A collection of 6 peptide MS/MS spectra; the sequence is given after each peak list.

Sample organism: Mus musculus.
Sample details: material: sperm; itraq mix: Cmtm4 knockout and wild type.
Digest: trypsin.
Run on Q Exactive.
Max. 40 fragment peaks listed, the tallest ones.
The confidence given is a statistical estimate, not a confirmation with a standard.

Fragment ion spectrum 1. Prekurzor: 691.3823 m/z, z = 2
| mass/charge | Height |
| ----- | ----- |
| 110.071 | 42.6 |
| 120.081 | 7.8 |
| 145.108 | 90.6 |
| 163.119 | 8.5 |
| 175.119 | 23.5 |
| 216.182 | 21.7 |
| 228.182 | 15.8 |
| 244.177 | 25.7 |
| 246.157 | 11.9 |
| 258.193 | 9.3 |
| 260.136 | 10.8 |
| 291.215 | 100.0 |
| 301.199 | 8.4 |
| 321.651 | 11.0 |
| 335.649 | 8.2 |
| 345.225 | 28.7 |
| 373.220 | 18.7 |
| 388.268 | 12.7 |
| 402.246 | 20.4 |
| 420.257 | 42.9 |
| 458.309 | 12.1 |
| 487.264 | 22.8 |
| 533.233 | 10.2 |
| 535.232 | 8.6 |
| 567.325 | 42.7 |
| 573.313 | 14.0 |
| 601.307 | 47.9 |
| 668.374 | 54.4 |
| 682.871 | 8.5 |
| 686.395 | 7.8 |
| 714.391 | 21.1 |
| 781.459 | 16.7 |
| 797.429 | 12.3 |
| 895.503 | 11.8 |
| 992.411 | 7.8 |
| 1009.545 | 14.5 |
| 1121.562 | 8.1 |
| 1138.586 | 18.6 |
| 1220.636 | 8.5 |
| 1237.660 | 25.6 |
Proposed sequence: [iTRAQ4plex]-VENNLTFEK[iTRAQ4plex], 99%
Cleavages seen: 8 of 8 | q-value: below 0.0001
Fragment assignments: 291.215 y1; 145.108 cleaved tag; 668.374 y4; 601.307 b4; 420.257 y2; 567.325 y3; 345.225 a2; 244.177 b1; 487.264 b3; 216.182 a1; 714.391 b5; 402.246 y2-H2O; 373.220 b2; 1138.586 y8; 781.459 y5; 1009.545 y7; 573.313 a4; 797.429 b6-H2O; 895.503 y6; 682.871 parent-NH3++; 1121.562 y8-NH3; 120.081 Imm-F; 686.395 a5

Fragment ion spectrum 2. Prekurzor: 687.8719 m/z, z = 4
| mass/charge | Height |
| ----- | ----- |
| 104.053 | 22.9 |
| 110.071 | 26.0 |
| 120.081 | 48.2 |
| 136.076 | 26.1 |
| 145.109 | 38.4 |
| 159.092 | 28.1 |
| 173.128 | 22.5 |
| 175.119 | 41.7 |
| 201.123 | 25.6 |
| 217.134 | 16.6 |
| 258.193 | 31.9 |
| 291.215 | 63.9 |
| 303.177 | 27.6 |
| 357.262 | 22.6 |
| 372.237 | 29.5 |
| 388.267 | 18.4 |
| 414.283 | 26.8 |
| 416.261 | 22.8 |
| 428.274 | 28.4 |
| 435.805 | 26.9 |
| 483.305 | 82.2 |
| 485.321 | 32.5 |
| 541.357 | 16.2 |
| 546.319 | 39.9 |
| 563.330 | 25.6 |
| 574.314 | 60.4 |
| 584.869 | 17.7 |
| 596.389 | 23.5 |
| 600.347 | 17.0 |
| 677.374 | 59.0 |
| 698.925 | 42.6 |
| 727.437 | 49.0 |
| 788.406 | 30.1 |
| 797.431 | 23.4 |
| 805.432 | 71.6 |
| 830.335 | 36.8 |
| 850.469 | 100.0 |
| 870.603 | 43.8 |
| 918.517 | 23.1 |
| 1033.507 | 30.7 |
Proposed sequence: [iTRAQ4plex]-NLILK[iTRAQ4plex]PGGSLDGMDMLQNFLQR, 99%
Cleavages seen: 15 of 21 | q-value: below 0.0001 | Protein's organism: Mus musculus
Fragment assignments: 850.469 b14++; 805.432 y6; 677.374 y5; 727.437 b12++; 120.081 Imm-F; 870.603 b5; 698.925 b11++; 175.119 y1; 145.109 cleaved tag; 485.321 b3; 788.406 y6-NH3; 372.237 b2; 303.177 y2; 435.805 b5++; 563.330 y4; 201.123 int(SL); 918.517 y7; 104.053 Imm-M; 416.261 y3; 173.128 int(SL-CO); 584.869 b9++; 541.357 b8++

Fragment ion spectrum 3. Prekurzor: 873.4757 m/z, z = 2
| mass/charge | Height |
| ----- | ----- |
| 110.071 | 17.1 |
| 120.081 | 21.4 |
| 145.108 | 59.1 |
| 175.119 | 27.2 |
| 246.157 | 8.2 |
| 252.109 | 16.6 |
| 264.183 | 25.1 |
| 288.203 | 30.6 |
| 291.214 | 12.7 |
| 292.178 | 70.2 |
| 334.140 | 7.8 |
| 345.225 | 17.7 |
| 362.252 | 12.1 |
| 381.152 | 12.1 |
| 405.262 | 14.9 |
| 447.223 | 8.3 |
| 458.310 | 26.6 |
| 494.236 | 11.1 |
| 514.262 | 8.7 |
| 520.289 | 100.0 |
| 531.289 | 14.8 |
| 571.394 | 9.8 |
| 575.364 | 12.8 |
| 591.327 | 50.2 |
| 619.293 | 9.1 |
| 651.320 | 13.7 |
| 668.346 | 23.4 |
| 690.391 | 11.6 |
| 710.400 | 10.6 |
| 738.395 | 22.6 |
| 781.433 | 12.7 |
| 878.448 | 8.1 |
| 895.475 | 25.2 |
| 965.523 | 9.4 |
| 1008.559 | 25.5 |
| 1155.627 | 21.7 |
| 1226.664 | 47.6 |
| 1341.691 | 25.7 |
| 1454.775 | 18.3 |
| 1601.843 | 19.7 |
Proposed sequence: [iTRAQ4plex]-FIDAFLNIHNELR, 99%
Cleavages seen: 11 of 12 | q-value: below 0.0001
Fragment assignments: 520.289 b3; 292.178 b1; 145.108 cleaved tag; 591.327 b4; 1226.664 y10; 288.203 y2; 175.119 y1; 1341.691 y11; 1008.559 y8; 895.475 y7; 264.183 a1; 668.346 y5; 738.395 b5; 1155.627 y9; 120.081 Imm-F; 1454.775 y12; 110.071 Imm-H; 252.109 int(HN); 405.262 b2; 531.289 y4; 651.320 y5-NH3; 781.433 y6; 381.152 int(HNE); 494.236 int(IHNE); 710.400 a5; 965.523 b7; 514.262 y4-NH3; 447.223 int(IDAF); 878.448 y7-NH3; 334.140 int(DAF)

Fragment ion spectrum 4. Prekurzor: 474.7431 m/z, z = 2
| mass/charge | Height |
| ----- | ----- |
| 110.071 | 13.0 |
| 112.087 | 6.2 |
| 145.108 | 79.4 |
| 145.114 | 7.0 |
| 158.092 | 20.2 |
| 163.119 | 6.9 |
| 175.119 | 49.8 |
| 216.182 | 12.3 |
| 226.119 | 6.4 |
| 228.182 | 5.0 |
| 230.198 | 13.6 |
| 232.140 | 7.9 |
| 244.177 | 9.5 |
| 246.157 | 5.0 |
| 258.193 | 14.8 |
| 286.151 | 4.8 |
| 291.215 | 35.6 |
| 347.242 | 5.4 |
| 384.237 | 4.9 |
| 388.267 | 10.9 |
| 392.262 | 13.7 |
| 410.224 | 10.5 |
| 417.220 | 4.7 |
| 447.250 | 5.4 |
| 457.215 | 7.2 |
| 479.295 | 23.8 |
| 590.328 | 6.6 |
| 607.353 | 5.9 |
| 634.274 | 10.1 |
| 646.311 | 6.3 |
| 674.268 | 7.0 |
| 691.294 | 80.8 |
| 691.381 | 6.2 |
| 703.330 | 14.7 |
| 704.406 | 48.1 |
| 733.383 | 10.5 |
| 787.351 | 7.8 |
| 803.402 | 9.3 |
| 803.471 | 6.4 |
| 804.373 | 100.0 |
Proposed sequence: [iTRAQ4plex]-LGC[Carbamidomethyl]GGGGAR, 99%
Cleavages seen: 6 of 8 | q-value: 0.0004 | Protein's organism: Mus musculus
Fragment assignments: 691.294 y8; 145.108 cleaved tag; 175.119 y1; 158.092 y1-NH3; 258.193 b1; 703.330 b7; 230.198 a1; 634.274 y7; 457.215 y6-NH3; 674.268 y8-NH3; 646.311 b6; 112.087 Imm-R-NH3; 447.250 a3; 246.157 y2; 286.151 y3-NH3; 417.220 y5

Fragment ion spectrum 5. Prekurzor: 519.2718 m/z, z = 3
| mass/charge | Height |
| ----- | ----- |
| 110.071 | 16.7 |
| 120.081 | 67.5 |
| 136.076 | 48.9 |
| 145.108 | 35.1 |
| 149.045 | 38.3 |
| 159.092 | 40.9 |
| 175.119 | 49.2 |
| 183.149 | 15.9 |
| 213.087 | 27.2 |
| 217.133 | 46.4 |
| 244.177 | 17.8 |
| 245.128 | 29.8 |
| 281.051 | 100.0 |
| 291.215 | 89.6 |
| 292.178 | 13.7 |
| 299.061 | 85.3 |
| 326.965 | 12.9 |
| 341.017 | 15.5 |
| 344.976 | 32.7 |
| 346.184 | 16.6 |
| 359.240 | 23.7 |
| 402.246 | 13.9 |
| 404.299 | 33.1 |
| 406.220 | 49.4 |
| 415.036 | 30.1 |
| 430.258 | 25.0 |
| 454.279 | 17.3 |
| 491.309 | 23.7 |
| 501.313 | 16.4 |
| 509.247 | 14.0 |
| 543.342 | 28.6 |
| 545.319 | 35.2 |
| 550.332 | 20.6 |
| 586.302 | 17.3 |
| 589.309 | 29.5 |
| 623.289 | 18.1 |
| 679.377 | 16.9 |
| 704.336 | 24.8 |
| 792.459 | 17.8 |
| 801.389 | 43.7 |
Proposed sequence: [iTRAQ4plex]-VWIPDPDEVWR, 99%
Cleavages seen: 7 of 10 | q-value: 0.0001 | Protein's organism: Mus musculus
Fragment assignments: 175.119 y1; 801.389 y6; 159.092 Imm-W; 145.108 cleaved tag; 589.309 y4; 543.342 b3; 430.258 b2; 704.336 y5; 244.177 b1

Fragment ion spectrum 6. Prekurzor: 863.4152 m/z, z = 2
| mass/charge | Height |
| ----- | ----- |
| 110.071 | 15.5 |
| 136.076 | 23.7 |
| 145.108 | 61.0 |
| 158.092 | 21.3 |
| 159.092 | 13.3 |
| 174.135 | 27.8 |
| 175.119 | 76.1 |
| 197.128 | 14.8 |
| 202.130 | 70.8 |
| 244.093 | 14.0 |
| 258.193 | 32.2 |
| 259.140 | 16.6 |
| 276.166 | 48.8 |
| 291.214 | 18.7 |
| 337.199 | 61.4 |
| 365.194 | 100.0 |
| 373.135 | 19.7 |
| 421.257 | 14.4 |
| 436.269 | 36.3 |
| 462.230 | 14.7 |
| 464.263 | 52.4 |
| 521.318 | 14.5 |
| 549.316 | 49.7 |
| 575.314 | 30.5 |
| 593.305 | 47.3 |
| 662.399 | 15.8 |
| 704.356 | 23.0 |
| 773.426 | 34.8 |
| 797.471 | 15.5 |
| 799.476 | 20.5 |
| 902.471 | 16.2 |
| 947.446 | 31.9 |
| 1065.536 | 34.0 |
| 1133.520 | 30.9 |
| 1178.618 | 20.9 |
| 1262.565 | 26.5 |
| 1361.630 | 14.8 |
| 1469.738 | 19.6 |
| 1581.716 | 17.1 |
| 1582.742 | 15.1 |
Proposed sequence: [iTRAQ4plex]-GYVEWNEEIGETR, 99%
Cleavages seen: 10 of 12 | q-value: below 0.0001 | Protein's organism: Mus musculus
Fragment assignments: 365.194 b2; 175.119 y1; 202.130 b1; 337.199 a2; 145.108 cleaved tag; 464.263 b3; 276.166 y2; 593.305 b4; 436.269 a3; 947.446 y8; 1133.520 y9; 575.314 y5; 174.135 a1; 1262.565 y10; 136.076 Imm-Y; 704.356 y6; 158.092 y1-NH3; 373.135 int(NEE); 259.140 y2-NH3; 1361.630 y11; 462.230 y4; 244.093 int(NE); 159.092 Imm-W